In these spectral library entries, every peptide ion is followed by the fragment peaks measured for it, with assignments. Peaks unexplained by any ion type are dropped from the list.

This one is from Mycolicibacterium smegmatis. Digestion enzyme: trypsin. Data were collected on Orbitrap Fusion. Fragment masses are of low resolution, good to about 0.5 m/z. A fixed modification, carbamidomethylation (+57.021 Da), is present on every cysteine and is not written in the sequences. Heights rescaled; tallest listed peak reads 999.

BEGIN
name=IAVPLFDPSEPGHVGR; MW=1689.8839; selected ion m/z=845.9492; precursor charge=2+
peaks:
157.04 100 y1-H2O or a2
185.15 999 b2
232.12 54 y2
284.32 46 b3
331.14 66 y3
468.30 61 y4
622.44 232 y6
623.31 92 y6 13C
704.74 226 y13^2
918.43 70 y9-NH3
935.48 697 y9
936.49 430 y9 13C
1050.56 131 y10
1197.54 143 y11
1198.50 134 y11 13C
1310.70 28 y12
1407.78 63 y13
1408.72 36 y13 13C
END
Posterior probability: 0.99

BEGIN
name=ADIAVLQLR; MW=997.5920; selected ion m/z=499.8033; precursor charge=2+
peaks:
157.04 355 y1-H2O
159.08 548 a2
169.08 104 b2-H2O
175.14 523 y1
288.12 216 y2
300.13 276 b3
416.21 228 y3
529.32 625 y4
628.44 766 y5
629.43 138 y5 13C
699.41 999 y6
700.45 344 y6 13C
812.50 99 y7
END
Posterior probability: 0.99